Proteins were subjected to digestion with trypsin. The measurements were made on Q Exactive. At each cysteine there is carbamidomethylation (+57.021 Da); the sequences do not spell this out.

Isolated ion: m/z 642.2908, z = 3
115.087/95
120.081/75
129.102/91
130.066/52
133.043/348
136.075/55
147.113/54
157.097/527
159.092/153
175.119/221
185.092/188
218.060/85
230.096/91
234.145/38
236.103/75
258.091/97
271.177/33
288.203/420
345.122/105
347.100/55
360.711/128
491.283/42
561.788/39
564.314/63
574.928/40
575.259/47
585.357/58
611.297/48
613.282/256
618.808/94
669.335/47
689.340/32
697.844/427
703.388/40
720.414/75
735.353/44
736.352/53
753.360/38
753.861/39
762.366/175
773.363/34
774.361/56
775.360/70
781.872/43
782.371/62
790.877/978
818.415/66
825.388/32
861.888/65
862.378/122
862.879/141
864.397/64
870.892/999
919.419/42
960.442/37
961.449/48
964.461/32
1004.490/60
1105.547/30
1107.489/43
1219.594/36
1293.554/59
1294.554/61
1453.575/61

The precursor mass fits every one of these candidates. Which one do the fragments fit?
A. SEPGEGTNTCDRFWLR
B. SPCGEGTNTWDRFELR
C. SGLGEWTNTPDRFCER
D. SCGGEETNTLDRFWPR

B, which is SPCGEGTNTWDRFELR.

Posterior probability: 0.99
Annotated peaks:
imm F 120.08
imm C(cam) 133.04
a2 157.10
imm W 159.09
y1 175.12
b2 185.09
internal-CG 218.06
internal-PC-CO 230.10
internal-PC 258.09
y2-NH3 271.18
y2 288.20
b3 345.12
internal-CGE 347.10
y5++ 360.71
y8++ 561.79
y4 564.31
y15+++ 613.28
y9++ 618.81
y10++ 669.34
y11++ 697.84
y5-NH3 703.39
y5 720.41
y12-H2O++ 753.36
y12-H2O++ 13C 753.86
y12++ 762.37
y13-H2O++ 781.87
y13-NH3++ 782.37
y13++ 790.88
y6-NH3 818.42
y14-H2O++ 861.89
y14-NH3++ 862.38
y14-NH3++ 13C 862.88
y14++ 870.89
y15++ 919.42
y7-NH3 1004.49
y8-NH3 1105.55
y9-NH3 1219.59